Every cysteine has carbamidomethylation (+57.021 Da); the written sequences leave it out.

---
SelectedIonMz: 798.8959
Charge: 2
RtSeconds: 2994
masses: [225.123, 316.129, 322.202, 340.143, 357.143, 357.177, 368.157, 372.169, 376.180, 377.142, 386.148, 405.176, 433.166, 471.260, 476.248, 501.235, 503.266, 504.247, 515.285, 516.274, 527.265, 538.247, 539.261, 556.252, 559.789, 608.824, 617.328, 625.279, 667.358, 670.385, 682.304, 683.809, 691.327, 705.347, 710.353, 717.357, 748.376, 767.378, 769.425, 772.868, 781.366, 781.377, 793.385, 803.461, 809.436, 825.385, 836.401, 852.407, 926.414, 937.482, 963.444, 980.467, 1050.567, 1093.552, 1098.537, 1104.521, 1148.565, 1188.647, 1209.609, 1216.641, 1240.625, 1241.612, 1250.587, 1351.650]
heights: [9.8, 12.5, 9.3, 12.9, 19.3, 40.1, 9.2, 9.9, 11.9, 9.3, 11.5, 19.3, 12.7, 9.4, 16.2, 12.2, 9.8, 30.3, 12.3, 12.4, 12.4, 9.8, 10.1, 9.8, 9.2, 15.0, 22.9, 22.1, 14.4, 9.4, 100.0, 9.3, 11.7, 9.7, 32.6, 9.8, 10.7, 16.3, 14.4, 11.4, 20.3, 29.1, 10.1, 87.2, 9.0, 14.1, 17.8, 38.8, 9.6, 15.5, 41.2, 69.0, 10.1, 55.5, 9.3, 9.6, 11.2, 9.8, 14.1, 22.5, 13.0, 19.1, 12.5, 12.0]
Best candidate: VEQFIQAVGSFEDK
Assignment confidence: 99%
PTMs: none; Formula: C72H109N17O24; Calculated monoisotopic mass: 1595.7831 Da; Intensity explained: 43%; Order taken from the database: V1-Q3, F11-K14
Explained peaks:
357.18,b3
405.18,EQF internal
476.25,a4
504.25,b4
538.25,y4
617.33,b5
625.28,y5
682.30,y6
781.38,y7
852.41,y8
963.44,y9-NH3
980.47,y9
1093.55,y10
1240.63,y11
1351.65,y12-NH3

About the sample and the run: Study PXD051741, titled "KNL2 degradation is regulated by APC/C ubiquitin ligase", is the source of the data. The sample derives from Arabidopsis thaliana. The sample: extract: IgG bead affinity purification, in-gel tryptic digest. The protein sample was treated with trypsin for digestion. Analysis was carried out on maXis.